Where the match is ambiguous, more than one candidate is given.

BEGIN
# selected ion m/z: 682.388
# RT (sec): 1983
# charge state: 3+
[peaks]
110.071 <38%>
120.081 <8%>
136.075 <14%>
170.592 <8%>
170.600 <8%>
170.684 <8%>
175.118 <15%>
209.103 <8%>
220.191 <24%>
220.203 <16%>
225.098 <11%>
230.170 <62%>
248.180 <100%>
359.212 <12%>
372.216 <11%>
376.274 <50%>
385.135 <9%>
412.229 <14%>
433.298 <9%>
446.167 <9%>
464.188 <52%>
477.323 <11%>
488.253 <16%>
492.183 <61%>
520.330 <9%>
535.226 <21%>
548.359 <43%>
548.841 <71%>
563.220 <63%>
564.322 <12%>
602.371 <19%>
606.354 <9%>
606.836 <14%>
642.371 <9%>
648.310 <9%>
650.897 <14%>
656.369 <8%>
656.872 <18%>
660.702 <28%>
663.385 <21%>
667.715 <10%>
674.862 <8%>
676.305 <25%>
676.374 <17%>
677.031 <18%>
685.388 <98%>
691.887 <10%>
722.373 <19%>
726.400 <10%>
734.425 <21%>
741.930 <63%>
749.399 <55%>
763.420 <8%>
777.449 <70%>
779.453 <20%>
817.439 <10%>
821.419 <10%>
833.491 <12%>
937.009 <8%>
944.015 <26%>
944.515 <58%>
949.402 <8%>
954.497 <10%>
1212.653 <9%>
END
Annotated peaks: 376.274: y1; 477.323: y2; 548.359: y3; 663.385: y4; 734.425: y5; 833.491: y6; 779.453: y12 2+; 359.212: b1; 488.253: b2; 372.216: b4 2+; 1212.653: b8; 606.836: b8 2+; 656.369: b9 2+; 691.887: b10 2+; 749.399: b11 2+; 944.515: y7-NH3; 726.400: b4-NH3; 412.229: b5-NH3 2+; 954.497: b6-NH3; 676.374: precursor-H2O 3+; 230.170: cleaved tag
Top candidate: [TMT6plex]-EEVRPMLQVADATK[TMT6plex] (99%)
Calculated mass: 2044.1393 Da
Bond coverage: 9 of 13
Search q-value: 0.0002
Species: Oceanidesulfovibrio marinus
Residues the ladder does not order: V3-R4, P5-Q8

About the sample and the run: organism=Oceanidesulfovibrio marinus. The sample: run type: fraction series; strain: CS1; material: cells. Digestion protease: trypsin. Precursors were fragmented using HCD; instrument: Q Exactive Plus.